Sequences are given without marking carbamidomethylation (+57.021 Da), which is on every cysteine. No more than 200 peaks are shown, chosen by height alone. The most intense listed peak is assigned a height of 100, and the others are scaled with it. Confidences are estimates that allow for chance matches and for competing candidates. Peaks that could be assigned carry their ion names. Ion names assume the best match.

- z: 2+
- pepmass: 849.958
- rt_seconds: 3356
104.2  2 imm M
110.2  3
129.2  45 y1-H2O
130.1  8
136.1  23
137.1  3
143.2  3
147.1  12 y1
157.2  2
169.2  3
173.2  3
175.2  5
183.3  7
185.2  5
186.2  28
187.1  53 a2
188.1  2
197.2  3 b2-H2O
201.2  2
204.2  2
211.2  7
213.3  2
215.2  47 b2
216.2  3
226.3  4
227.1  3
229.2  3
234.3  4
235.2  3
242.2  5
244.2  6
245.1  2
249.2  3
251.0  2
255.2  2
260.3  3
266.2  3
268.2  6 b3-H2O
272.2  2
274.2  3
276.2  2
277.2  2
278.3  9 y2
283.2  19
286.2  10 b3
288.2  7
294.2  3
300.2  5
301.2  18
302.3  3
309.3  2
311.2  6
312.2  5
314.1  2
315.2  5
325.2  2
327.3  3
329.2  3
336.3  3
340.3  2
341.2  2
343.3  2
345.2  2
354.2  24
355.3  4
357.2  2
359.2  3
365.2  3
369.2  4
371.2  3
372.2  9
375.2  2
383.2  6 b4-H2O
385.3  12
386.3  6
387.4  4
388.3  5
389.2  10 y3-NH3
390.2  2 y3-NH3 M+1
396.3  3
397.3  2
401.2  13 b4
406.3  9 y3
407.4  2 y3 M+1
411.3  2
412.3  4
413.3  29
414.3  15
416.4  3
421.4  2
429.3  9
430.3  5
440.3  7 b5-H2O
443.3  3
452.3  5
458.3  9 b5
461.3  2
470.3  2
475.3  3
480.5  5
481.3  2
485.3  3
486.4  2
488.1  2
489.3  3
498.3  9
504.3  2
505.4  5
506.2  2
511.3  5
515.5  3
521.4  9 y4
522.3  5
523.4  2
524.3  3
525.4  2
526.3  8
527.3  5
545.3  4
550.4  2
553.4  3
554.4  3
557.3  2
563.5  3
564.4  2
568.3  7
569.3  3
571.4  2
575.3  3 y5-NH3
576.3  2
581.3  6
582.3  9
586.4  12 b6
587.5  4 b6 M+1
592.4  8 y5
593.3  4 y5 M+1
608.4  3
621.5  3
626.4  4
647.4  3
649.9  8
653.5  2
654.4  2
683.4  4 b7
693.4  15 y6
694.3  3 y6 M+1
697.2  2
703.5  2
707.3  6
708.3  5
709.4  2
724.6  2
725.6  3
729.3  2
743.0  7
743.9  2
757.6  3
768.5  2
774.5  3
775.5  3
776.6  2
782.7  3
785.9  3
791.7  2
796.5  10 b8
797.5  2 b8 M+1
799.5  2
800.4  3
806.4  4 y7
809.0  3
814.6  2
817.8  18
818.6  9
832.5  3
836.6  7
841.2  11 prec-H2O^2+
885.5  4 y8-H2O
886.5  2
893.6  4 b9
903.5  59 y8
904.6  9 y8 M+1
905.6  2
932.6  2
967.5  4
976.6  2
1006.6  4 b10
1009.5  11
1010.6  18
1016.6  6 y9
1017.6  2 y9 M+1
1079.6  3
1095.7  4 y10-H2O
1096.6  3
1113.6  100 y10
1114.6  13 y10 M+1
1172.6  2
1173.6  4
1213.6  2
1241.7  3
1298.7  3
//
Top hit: TLADGKPLPLTADQMK
Match confidence: 99%
Modified residues: none | Calculated mass: 1697.9022 Da | Intensity explained: 42% | Cleavages seen: 14 of 15

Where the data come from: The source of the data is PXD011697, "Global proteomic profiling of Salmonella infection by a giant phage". Biological source: Salmonella phage SPN3US. Sample conditions: material: cells; medium: M9CA medium with glucose. The enzyme used for digestion was trypsin. Instrument = Orbitrap Fusion Lumos. Fragments were measured at unit resolution, so match them within 0.5 m/z.